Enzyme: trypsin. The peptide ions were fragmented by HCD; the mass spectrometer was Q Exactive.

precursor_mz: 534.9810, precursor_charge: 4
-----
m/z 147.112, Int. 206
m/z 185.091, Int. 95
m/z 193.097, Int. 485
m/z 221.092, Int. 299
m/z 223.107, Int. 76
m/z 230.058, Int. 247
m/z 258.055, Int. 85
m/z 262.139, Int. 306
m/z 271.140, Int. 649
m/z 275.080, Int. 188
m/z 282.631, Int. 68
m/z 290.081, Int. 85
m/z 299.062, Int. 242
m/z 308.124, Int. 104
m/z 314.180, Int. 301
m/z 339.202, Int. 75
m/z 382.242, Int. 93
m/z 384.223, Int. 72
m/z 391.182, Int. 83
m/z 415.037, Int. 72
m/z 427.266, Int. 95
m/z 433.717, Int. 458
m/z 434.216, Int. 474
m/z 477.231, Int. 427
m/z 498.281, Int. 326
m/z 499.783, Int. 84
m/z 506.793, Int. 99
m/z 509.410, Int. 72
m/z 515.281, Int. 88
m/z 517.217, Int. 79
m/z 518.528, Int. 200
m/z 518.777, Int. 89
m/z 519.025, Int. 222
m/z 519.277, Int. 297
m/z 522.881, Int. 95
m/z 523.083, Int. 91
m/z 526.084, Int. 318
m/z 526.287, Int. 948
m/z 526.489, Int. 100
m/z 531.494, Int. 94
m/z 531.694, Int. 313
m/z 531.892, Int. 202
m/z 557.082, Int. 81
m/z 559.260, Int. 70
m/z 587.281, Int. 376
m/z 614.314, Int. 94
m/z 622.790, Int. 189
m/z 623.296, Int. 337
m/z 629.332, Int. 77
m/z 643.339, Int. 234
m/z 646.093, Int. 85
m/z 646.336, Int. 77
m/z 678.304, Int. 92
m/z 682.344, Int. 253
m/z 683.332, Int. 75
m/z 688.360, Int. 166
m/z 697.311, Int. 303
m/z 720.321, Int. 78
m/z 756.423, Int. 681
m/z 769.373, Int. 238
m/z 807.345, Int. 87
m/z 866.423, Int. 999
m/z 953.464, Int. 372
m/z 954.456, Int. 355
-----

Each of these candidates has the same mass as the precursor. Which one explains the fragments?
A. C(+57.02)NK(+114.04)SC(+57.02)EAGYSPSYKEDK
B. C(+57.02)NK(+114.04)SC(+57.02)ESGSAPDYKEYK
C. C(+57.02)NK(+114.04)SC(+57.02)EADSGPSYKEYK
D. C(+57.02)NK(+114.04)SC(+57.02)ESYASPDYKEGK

C(+57.02)NK(+114.04)SC(+57.02)EAGYSPSYKEDK, option A. b and y ions matched: 14 for A, 4 for B, 5 for C and 4 for D.

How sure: firm, 99%
Labelled peaks: 147.112 is y1, 262.139 is y2, 391.182 is y3, 519.277 is y4, 682.344 is y5, 769.373 is y6, 866.423 is y7, 433.717 is y7 2+, 953.464 is y8, 477.231 is y8 2+, 587.281 is y10 2+, 622.790 is y11 2+, 275.080 is b2, 517.217 is b3, 678.304 is y12-H2O 2+, 258.055 is b2-NH3, 308.124 is GYS internal, 720.321 is PSYKED internal, 434.216 is y7 2+ 13C